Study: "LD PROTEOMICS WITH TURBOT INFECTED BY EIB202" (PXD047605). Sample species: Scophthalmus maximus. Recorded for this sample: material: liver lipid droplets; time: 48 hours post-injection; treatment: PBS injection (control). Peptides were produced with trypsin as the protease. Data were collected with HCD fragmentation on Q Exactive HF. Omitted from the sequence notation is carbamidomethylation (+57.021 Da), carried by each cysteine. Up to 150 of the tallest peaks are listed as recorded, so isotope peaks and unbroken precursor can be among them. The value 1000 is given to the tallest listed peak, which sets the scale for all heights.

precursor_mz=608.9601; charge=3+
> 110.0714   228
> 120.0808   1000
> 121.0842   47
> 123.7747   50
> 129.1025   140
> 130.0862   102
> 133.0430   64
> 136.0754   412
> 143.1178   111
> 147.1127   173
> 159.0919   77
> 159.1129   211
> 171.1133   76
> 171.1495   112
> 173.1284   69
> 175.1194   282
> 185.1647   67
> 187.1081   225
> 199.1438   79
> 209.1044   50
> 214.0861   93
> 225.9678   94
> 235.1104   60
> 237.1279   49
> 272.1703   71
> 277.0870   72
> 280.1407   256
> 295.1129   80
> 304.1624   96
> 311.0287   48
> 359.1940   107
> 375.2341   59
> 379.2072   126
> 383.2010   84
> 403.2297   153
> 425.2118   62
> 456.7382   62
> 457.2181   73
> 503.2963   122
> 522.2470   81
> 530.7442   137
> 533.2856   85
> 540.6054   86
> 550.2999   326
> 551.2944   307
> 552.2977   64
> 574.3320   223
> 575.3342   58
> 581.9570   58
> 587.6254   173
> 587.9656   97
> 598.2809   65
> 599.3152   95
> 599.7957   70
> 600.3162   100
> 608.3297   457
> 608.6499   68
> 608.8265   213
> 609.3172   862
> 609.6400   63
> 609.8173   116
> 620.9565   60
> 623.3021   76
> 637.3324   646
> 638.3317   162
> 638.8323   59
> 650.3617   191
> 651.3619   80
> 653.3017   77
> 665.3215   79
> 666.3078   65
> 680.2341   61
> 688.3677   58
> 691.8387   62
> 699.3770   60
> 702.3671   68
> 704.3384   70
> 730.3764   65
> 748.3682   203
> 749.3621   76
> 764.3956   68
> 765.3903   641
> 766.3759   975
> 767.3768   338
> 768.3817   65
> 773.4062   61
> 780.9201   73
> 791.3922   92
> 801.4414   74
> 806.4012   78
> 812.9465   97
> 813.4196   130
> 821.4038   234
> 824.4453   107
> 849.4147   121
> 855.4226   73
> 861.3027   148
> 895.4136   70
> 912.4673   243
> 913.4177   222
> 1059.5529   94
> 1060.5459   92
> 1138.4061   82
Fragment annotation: Imm-H at 110.07; Imm-F at 120.08; Imm-F iso1 at 121.08; int AV-CO at 143.12; int AV at 171.11; y1 at 175.12; int AH at 209.10; int SF at 235.11; int M(ox)E at 277.09; b3 at 280.14; int FM(ox) at 295.11; y2 at 304.16; b4 at 379.21; b8^2+ at 383.20; y3 at 403.23; b9^2+ at 456.74; y8^2+ at 530.74; b6-H2O at 533.29; y4 at 550.30; b6 at 551.29; b6 iso1 at 552.30; p-CH4SO^3+ at 587.63; y5 at 637.33; y5 iso1 at 638.33; b7 at 650.36; b7 iso1 at 651.36; y6-H2O at 748.37; b8 at 765.39; y6 at 766.38; y6 iso1 at 767.38; y6 iso2 at 768.38; y7-CH4SO at 849.41; b9 at 912.47; y7 at 913.42
Possible sequences:
  AAHVTAVDFM(ox)ESFVER, probability 99%
Mods: oxidation on M10
Formula: C80H121N21O26S
Theoretical neutral mass: 1823.8512 Da
Backbone bonds with an ion: 12 of 15
Precursor neutral mass: 1823.858 Da
Order not shown by the fragments: A1-H3, T5-A6